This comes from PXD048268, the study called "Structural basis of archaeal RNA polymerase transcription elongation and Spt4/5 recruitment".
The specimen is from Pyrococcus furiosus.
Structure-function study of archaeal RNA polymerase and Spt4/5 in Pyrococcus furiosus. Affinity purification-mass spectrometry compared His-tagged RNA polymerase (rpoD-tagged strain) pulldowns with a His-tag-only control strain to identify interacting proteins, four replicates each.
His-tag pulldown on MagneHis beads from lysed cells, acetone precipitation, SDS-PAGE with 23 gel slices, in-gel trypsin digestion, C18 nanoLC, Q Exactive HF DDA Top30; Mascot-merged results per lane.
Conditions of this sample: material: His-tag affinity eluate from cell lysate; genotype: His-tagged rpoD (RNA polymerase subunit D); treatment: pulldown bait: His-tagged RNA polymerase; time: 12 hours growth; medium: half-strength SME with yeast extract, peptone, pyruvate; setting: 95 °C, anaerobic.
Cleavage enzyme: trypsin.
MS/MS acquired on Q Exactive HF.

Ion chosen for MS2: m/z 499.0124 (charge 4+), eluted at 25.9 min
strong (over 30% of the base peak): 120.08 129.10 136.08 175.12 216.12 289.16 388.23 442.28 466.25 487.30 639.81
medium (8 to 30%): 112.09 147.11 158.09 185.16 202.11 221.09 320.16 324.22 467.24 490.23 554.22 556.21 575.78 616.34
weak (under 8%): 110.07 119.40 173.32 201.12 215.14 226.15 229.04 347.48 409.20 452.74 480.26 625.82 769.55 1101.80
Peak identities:
* 175.12 = y1 +R
* 289.16 = y3 +GG
* 388.23 = y4 +V
* 487.30 = y5 +V
* 616.34 = y6 +E
* 221.09 = b2 +YG
* 320.16 = b3 +V
* 575.78 = b10++
* 639.81 = b11++ +Q
* 158.09 = y1-NH3
* 110.07 = imm H
* 112.09 = imm R-NH3
* 136.08 = imm Y
Top candidate: YGVILHHNTDQVEVVGGR
ID confidence: 0.99
Modified residues: none
Theoretical neutral mass: 1992.0177 Da
Precursor mass error: +1.4 ppm
Explained intensity: 42%
Bonds covered: 9 of 17
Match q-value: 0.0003
Taxon: Pyrococcus furiosus
Neutral mass: 1992.020 Da